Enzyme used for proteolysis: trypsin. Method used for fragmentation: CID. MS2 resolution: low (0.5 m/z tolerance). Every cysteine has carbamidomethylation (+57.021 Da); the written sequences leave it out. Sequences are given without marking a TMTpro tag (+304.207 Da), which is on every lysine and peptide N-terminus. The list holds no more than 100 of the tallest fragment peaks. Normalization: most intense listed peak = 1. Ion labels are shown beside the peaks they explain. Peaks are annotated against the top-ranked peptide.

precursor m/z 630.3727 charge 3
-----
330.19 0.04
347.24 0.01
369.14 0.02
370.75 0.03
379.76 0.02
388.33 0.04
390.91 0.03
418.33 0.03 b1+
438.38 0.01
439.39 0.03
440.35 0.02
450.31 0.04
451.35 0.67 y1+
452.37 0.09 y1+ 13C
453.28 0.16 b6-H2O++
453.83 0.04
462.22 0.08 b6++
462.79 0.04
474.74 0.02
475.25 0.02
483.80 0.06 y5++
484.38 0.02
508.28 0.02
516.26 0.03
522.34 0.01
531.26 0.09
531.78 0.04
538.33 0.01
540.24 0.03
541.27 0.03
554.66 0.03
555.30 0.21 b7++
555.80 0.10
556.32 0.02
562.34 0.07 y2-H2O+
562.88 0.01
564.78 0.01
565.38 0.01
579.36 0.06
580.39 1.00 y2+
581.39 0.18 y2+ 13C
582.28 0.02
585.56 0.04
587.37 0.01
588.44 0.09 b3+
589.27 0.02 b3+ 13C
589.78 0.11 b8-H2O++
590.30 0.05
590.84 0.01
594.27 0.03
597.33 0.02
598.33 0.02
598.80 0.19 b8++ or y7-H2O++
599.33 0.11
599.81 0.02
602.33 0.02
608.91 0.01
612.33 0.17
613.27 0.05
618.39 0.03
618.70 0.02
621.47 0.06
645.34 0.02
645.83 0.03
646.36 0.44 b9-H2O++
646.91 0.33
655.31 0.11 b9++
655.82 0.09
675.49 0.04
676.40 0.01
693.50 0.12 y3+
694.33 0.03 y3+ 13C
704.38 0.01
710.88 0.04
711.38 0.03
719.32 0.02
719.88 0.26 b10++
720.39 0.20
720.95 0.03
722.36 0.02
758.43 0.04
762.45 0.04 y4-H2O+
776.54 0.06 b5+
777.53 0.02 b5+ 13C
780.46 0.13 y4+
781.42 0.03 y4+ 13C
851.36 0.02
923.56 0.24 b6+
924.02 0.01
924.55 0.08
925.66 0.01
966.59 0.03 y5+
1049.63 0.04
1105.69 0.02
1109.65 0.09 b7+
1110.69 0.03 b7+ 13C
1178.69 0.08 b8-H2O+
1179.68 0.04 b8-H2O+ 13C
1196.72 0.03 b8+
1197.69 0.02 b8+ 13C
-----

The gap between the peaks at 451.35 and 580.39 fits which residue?
It works out to 129.04, which fits glutamate (E) (residue mass 129.04).

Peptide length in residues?
11 residues long.

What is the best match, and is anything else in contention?
LGISTFWSLEK
Estimated probability: 99%
Other contenders: n/a

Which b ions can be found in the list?
b1, b3, b5, b6, b7, b8, b9 and b10.

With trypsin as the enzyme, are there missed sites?
No.